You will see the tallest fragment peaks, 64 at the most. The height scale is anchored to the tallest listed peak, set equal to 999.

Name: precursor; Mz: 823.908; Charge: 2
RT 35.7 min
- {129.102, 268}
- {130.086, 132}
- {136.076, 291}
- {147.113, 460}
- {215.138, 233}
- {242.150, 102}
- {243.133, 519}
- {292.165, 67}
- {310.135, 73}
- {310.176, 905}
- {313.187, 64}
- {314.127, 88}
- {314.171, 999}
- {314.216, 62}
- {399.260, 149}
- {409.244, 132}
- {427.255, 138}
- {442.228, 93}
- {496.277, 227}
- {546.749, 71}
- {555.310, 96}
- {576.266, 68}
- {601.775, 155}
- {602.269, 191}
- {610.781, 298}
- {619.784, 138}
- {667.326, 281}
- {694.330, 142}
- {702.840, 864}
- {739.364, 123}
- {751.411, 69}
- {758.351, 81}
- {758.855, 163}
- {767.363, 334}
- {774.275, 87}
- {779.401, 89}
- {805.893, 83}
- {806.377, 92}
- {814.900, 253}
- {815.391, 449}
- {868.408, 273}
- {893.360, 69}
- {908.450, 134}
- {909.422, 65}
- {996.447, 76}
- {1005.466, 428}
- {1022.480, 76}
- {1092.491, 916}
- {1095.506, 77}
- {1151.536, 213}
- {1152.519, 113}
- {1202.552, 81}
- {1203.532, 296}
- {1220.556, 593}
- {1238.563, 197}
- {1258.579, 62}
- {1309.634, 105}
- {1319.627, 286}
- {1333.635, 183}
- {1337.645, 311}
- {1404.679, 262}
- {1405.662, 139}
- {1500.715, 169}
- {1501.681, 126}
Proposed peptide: IEALQSHENESVYK - secure, 99%
Modifications: none
Theoretical neutral mass: 1645.7948 Da
Explained intensity: 92%
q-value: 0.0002
Neutral mass: 1645.801 Da
Residues the ladder does not order: none
Peak assignments: 147.113 is y1; 310.176 is y2; 409.244 is y3; 496.277 is y4; 739.364 is y6; 868.408 is y7; 1005.466 is y8; 1092.491 is y9; 546.749 is y9++; 1220.556 is y10; 610.781 is y10++; 1333.635 is y11; 667.326 is y11++; 1404.679 is y12; 702.840 is y12++; 767.363 is y13++; 243.133 is b2; 314.171 is b3; 427.255 is b4; 555.310 is b5; 779.401 is b7; 908.450 is b8; 1022.480 is b9; 1151.536 is b10; 576.266 is b10++; 1238.563 is b11; 619.784 is b11++; 1337.645 is b12; 1500.715 is b13; 129.102 is y1-H2O; 130.086 is y1-NH3; 292.165 is y2-H2O; 1202.552 is y10-H2O; 1203.532 is y10-NH3; 601.775 is y10-H2O++; 602.269 is y10-NH3++; 694.330 is y12-NH3++; 758.351 is y13-H2O++; 758.855 is y13-NH3++; 1319.627 is b12-H2O; 215.138 is a2; 399.260 is a4; 751.411 is a7; 1309.634 is a12; 814.900 is precursor-H2O++; 815.391 is precursor-NH3++; 242.150 is int. LQ; 313.187 is int. ALQ; 442.228 is int. EALQ; 136.076 is imm Y

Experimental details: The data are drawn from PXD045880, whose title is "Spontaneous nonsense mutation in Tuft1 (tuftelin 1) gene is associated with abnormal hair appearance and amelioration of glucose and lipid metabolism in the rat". Species: Rattus norvegicus. Sample conditions: strain: BXH6 recombinant inbred; material: liver; genotype: Tuft1 nonsense mutant. The digesting enzyme was trypsin. These are HCD spectra acquired on Orbitrap Exploris 480.